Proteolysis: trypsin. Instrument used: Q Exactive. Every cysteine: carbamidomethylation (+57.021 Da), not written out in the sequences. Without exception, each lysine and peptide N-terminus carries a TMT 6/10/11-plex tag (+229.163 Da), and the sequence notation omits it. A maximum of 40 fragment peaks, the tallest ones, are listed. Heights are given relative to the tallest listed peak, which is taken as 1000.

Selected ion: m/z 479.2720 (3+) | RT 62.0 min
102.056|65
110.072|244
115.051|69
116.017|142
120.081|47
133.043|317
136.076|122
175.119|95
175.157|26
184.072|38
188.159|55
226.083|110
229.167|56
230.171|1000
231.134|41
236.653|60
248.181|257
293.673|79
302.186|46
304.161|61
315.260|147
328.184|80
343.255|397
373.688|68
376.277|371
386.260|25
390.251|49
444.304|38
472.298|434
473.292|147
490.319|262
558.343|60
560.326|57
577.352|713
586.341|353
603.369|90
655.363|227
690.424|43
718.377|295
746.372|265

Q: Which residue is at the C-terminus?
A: Residue: lysine (K).

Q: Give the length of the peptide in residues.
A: 8 residues long.

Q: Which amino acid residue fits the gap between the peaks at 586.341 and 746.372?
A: A residue mass of 160.031, that of cysteine (C) with carbamidomethylation, matches the observed gap of 160.031.

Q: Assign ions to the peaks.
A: 376.28 [y1 +K], 490.32 [y2 +N], 577.35 [y3 +S], 343.26 [b1 +I], 472.30 [b2 +E], 586.34 [b3 +N], 746.37 [b4 +C], 473.29 [y2-NH3], 560.33 [y3-NH3], 315.26 [a1], 444.30 [a2], 558.34 [a3], 718.38 [a4], 102.06 [imm. E], 133.04 [imm. C(cam)], 230.17 [whole tag]

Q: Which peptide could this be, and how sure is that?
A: {"IENCLSNK": "99%"}

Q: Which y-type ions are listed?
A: y1, y2 and y3.

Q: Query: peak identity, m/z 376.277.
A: m/z: 376.277 | Ion: y1 | Description: the last residue (K), charge 1+